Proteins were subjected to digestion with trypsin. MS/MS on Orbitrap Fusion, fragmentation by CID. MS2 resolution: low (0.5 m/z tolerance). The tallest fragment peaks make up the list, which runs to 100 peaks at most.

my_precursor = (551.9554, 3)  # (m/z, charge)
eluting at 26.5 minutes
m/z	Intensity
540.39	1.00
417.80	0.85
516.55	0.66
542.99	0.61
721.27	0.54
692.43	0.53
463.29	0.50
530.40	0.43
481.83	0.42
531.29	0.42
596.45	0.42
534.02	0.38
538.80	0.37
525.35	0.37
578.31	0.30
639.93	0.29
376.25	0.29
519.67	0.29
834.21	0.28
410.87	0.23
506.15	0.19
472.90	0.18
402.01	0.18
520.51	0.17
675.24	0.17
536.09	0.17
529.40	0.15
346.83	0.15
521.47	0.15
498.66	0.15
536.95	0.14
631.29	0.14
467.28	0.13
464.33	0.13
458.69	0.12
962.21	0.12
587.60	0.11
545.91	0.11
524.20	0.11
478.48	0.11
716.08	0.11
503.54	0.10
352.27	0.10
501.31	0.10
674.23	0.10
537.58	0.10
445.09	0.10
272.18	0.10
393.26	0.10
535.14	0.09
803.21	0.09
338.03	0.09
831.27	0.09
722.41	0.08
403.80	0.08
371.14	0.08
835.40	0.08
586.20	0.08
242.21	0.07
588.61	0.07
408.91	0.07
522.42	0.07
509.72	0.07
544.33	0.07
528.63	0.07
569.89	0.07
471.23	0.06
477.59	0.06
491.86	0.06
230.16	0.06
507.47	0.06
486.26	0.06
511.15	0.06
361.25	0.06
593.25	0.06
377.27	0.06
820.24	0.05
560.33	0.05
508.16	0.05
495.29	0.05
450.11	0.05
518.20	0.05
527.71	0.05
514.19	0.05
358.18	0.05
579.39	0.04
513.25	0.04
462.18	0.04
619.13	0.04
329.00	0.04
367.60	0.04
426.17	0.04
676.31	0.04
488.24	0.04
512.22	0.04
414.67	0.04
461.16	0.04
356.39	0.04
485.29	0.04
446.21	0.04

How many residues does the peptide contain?
Number of residues: 10.

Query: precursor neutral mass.
Neutral mass: 1652.844 Da; formula: (m/z − 1.00728) × 3.

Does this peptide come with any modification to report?
Yes, it has a TMT 6/10/11-plex tag on the N-terminus, oxidation on M1 and a TMT 6/10/11-plex tag on K10.

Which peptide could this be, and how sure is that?
[TMT6plex]-M[Oxidation]ESQLQNDSK[TMT6plex] (prob. 0.99)

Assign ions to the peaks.
376.25 → y1
463.29 → y2
578.31 → y3
692.43 → y4
346.83 → y4++
410.87 → y5++
467.28 → y6++
506.15 → b2
593.25 → b3
721.27 → b4
417.80 → b5++
481.83 → b6++
538.80 → b7++
596.45 → b8++
560.33 → y3-H2O
488.24 → b2-H2O
472.90 → b6-H2O++
545.91 → parent-H2O+++
464.33 → y2 isotope
579.39 → y3 isotope
722.41 → b4 isotope